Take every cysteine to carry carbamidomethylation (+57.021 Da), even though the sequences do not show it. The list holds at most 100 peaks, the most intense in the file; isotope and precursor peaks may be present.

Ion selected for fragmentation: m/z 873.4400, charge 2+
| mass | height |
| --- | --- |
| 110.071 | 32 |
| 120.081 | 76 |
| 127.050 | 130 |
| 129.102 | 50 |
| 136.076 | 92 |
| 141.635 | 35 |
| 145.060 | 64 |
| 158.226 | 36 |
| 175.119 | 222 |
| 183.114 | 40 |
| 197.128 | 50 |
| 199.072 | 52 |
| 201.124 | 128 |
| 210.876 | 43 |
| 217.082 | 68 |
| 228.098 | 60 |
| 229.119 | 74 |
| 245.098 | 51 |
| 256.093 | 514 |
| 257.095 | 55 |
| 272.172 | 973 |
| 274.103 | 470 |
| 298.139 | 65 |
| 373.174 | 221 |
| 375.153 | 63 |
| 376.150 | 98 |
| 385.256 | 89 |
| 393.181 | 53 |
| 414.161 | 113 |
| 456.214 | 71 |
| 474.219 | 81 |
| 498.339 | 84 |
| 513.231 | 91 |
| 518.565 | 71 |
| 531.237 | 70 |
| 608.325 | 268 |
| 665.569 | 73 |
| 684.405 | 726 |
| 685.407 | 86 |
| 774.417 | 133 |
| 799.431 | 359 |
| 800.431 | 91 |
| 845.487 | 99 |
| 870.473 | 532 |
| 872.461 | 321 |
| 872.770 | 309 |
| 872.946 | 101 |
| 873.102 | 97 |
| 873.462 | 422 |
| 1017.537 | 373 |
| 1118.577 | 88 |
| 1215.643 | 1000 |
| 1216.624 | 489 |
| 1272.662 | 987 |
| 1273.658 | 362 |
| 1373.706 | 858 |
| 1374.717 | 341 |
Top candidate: GSEVTGPTFADGELIPR
Conf.: confident
Formula: C76H120N20O27 | Precursor error: +1.3 ppm | Intensity explained: 77% | Cleavages seen: 14 of 16 | Source protein: Rab11 family-interacting protein 4 (RAB11FIP4, Q86YS3) | Location: 113-129 | Protein's organism: Homo sapiens | Order taken from the database: G1-S2, G12-E13
What each peak is:
1215.64	y11+
1272.66	y12+
272.17	y2+
1373.71	y13+
684.41	y6+
870.47	y8+
256.09	b3-H2O+
274.10	b3+
1017.54	y9+
1273.66	y12+ isotope
799.43	y7+
1374.72	y13+ isotope
608.33	y11++
175.12	y1+
373.17	b4+
127.05	b2-H2O+
201.12	int. VT
800.43	y7+ isotope
513.23	b6-H2O+
385.26	y3+
1118.58	y10+
685.41	y6+ isotope
498.34	y4+
474.22	b5+
120.08	imm. F
229.12	int. EV
456.21	b5-H2O+
531.24	b6+
217.08	int. SE
145.06	b2+
257.10	b3-H2O+ isotope
199.07	int. SE-H2O
183.11	int. VT-H2O

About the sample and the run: Source organism: Homo sapiens. The technique used to fragment the peptides was HCD.